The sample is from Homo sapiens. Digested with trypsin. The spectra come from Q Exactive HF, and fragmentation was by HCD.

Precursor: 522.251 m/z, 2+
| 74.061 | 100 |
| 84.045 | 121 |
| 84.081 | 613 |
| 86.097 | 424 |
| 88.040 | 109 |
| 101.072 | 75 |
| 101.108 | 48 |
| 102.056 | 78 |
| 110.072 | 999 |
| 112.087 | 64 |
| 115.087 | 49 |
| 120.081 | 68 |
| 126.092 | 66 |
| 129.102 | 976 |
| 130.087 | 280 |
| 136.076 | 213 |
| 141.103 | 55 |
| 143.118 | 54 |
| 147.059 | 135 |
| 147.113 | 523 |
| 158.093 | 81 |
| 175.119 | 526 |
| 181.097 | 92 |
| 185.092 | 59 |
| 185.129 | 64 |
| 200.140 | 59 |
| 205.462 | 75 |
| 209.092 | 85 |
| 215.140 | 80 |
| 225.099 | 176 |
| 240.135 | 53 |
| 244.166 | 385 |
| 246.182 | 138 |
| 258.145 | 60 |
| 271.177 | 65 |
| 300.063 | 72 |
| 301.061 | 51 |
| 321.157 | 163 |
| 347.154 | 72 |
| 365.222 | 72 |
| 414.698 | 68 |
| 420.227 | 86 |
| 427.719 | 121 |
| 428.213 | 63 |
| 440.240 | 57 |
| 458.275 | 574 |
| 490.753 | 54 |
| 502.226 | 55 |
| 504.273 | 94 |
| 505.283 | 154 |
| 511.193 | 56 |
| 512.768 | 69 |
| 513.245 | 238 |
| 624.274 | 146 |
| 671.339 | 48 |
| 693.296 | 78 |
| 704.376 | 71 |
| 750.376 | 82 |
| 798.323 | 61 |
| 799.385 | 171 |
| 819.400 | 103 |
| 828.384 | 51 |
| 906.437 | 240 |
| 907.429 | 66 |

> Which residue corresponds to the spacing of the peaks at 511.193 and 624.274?
Observed difference: 113.081. Matching residue: leucine or isoleucine (L/I). Residue mass: 113.084.

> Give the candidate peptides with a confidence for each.
HSDGNLC[Propionamide]VK
ID confidence: high, 99%

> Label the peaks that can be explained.
84.08	imm(K-NH3)
86.10	imm(L/I)
88.04	imm(D)
101.11	imm(K)
110.07	imm(H)
129.10	y1-H2O
130.09	y1-NH3
147.11	y1
225.10	b2
246.18	y2
420.23	y3
511.19	b5
513.25	precursor-H2O^2+
624.27	b6
704.38	y6
798.32	b7
819.40	y7
906.44	y8

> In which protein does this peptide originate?
Signal recognition particle 9 kDa protein (SRP9, P49458), residues 33 to 41.

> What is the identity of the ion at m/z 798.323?
What appears at m/z 798.323 is b7, namely the first 7 residues (HSDGNLC), charge 1+.

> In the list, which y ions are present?
y1, y2, y3, y6, y7 and y8.

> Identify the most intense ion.
m/z 110.072 is imm(H): the immonium ion of histidine.